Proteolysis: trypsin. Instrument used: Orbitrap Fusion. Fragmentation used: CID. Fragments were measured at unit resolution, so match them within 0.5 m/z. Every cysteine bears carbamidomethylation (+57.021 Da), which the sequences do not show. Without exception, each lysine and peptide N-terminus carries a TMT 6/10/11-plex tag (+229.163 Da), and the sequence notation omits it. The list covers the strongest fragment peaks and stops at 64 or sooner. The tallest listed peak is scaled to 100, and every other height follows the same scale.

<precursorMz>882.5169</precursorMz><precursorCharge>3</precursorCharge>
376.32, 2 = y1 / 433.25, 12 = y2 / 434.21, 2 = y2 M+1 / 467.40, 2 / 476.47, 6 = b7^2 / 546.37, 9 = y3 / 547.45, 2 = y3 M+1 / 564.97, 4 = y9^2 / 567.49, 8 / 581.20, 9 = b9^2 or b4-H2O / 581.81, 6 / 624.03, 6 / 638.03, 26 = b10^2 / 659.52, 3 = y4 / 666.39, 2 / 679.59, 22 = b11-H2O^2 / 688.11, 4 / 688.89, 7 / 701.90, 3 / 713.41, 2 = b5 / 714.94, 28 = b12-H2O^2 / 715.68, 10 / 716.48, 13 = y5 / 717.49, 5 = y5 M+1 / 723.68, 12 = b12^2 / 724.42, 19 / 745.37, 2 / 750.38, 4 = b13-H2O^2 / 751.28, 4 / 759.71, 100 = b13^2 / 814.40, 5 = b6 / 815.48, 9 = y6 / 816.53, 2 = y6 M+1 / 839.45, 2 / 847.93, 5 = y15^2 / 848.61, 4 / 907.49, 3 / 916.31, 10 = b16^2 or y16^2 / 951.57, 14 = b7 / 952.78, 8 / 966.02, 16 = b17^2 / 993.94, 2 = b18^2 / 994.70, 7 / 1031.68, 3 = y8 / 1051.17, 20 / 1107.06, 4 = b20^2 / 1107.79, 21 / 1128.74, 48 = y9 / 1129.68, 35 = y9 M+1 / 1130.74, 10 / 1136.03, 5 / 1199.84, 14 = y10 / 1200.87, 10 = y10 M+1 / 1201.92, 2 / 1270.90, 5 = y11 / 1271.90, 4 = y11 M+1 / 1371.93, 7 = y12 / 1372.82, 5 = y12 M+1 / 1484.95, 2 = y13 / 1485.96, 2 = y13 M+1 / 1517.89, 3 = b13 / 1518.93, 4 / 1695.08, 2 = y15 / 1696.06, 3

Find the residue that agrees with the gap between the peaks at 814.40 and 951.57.
The step is 137.17; histidine (H) has residue mass 137.06 and matches it.

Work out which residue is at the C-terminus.
Lysine, i.e. K.

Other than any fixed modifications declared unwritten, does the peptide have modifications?
Modifications to report: none.

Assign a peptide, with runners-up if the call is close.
{"AALNNTHPLLTAAPSEVGLLGK": "high"}

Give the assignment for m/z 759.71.
The ion at m/z 759.71 is b13^2, corresponding to the first 13 residues (AALNNTHPLLTAA), charge 2+.

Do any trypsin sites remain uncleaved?
Missed sites: 0.